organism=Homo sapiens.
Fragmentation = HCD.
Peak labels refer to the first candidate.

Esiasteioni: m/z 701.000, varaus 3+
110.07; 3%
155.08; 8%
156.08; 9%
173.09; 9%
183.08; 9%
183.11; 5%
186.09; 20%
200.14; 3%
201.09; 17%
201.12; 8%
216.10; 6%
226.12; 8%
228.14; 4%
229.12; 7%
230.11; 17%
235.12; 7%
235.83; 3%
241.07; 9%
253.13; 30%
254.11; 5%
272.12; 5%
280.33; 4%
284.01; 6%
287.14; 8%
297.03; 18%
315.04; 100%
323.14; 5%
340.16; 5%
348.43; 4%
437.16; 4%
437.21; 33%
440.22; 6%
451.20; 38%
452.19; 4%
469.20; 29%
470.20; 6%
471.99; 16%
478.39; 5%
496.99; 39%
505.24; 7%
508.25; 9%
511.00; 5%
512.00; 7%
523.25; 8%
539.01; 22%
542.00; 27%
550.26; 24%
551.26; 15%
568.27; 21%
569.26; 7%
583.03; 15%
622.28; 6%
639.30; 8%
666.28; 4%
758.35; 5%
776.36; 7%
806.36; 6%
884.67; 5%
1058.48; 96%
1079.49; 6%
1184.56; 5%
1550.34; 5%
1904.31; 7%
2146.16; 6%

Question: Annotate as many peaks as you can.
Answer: 110.07 -> immonium H, 156.08 -> y1, 173.09 -> a2, 183.08 -> b2-H2O, 201.09 -> b2, 235.12 -> y2-H2O, 253.13 -> y2, 254.11 -> b3-H2O, 272.12 -> b3, 287.14 -> int ANT, 340.16 -> y3, 437.21 -> y4, 469.20 -> b5-H2O, 508.25 -> y5, 568.27 -> b6-H2O, 569.26 -> b6-NH3, 622.28 -> int PGQHMA, 639.30 -> y6, 758.35 -> y14^2, 776.36 -> y7, 1058.48 -> y10

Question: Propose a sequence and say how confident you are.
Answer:
#1 EAANTVDITQPGQHMAPSPH - secure, 99%